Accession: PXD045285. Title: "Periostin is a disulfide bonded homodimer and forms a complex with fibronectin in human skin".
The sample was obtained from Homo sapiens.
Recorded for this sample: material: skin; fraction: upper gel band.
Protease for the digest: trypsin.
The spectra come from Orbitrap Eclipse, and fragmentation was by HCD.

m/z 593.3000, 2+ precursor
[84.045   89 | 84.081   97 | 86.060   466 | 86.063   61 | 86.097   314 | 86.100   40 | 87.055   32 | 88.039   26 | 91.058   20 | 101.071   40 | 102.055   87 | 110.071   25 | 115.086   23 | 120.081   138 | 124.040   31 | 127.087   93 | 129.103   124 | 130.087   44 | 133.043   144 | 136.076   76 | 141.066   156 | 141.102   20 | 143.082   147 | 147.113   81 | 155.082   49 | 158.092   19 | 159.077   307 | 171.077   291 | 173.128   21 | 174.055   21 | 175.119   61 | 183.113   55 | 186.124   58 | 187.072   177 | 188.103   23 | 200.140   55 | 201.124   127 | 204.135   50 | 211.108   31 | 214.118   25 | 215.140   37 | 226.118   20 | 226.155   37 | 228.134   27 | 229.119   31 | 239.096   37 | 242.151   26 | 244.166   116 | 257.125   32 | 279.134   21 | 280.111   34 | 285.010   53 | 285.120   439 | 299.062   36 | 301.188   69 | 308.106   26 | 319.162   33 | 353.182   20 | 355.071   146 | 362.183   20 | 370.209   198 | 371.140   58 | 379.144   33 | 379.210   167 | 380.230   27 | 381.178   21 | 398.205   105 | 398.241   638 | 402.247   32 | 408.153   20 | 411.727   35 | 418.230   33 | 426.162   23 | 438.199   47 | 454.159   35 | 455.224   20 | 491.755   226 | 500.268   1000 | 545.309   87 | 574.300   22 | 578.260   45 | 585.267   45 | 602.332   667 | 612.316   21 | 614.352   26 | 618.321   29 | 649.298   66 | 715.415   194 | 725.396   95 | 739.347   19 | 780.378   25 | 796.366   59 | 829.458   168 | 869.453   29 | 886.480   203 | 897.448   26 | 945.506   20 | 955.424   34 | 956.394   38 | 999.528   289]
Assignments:
- y1, 147.113
- y2, 244.166
- y3, 301.188
- y4, 398.241
- y5, 545.309
- y6, 602.332
- y7, 715.415
- y8, 829.458
- y9, 886.480
- y10, 999.528
- y10^2, 500.268
- b2, 187.072
- y1-H2O, 129.103
- y1-NH3, 130.087
- y2-H2O, 226.155
- y4-H2O, 380.230
- y9-NH3, 869.453
- y10-NH3^2, 491.755
- b5-NH3, 454.159
- a2, 159.077
- int PG-CO, 127.087
- int P(ox)G-CO, 143.082
- int PG, 155.082
- int P(ox)G, 171.077
- int NI-CO, 200.140
- int NI, 228.134
- int P(ox)GN, 285.120
- int P(ox)GNI, 398.205
- int P(ox)GNIG, 455.224
- immonium E-H2O, 84.045
- immonium K-NH3, 84.081
- immonium L/I, 86.097
- immonium N, 87.055
- immonium E, 102.055
- immonium F, 120.081
Best hit: GEP(ox)GNIGFPGPK (fairly high, 90%)
Modified residues: oxidation on P3 | Elemental formula: C53H80N14O17 | Monoisotopic mass: 1184.5826 Da | Explained intensity: 66% | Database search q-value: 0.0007 | Neutral mass: 1184.585 Da | Stretches of unproven order: G1-E2